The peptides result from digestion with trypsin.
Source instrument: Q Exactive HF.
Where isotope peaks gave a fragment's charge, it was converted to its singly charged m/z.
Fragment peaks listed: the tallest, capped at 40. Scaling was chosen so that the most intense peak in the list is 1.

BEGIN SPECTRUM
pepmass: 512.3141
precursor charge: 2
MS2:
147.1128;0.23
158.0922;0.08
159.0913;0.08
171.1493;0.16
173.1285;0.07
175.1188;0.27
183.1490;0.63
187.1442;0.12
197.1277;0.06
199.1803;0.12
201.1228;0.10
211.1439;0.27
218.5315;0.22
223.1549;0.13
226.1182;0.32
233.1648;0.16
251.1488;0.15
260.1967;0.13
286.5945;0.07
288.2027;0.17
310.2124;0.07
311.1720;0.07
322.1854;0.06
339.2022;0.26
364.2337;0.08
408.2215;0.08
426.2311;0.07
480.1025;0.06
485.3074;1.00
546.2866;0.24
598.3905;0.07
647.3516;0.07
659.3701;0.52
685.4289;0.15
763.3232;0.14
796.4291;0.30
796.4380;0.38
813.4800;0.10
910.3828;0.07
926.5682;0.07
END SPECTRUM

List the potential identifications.
1) PLQSIPQLK, probability 99%

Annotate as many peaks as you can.
- 147.11: y1
- 173.13: int(SI-28)
- 183.15: a2
- 201.12: int(SI)
- 211.14: b2
- 226.12: int(PQ)
- 260.20: y2
- 339.20: b3
- 408.22: b4-18
- 426.23: b4
- 485.31: y4
- 598.39: y5
- 685.43: y6
- 813.48: y7
- 926.57: y8

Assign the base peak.
That peak, m/z 485.3074, is y4: the last 4 residues (PQLK), charge 1+.